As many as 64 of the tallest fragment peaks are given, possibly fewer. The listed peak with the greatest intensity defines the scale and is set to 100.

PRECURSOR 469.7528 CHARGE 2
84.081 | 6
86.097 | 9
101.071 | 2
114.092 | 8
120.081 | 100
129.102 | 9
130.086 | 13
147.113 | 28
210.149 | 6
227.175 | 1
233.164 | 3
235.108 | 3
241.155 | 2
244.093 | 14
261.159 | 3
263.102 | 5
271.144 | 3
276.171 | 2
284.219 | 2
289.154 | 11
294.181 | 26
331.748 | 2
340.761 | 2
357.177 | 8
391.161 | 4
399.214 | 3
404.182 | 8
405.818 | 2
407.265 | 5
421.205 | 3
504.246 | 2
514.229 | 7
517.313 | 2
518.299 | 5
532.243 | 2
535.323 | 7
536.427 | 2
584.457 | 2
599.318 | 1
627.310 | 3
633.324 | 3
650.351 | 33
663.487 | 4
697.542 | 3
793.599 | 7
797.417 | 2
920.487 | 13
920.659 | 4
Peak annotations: imm K-NH3 84.08; imm L/I 86.10; imm Q 101.07; a1+ 114.09; imm F 120.08; y1-H2O+ 129.10; y1-NH3+ 130.09; y1+ 147.11; int. FD-CO 235.11; int. DQ 244.09; a2+ 261.16; int. FD 263.10; b2-H2O+ 271.14; y2-H2O+ 276.17; b2+ 289.15; y2+ 294.18; int. DQI 357.18; int. FDQ 391.16; y6++ 399.21; b3+ 404.18; y3+ 407.27; a4+ 504.25; b4-H2O+ 514.23; y4-H2O+ 517.31; y4-NH3+ 518.30; b4+ 532.24; y4+ 535.32; b5-H2O+ 627.31; y5-NH3+ 633.32; y5+ 650.35; y6+ 797.42
First choice: (fo)-LFDQIFK, probable
Mass error: +0.1 ppm
Share of listed intensity explained: 85%
Bond coverage: 6 of 6
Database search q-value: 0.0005
Order taken from the database: none

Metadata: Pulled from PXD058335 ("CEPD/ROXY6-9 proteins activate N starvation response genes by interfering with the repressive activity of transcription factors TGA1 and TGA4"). This one is from Arabidopsis thaliana. The sample: strain: Col-0; material: root; treatment: biotin 150 µM, 1 h; extract: streptavidin pull-down of biotinylated proteins. Proteolysis was carried out with trypsin. MS instrument: Q Exactive HF. These are deconvoluted peaks, so an ion of higher charge, the precursor included, can appear at its 1+ m/z.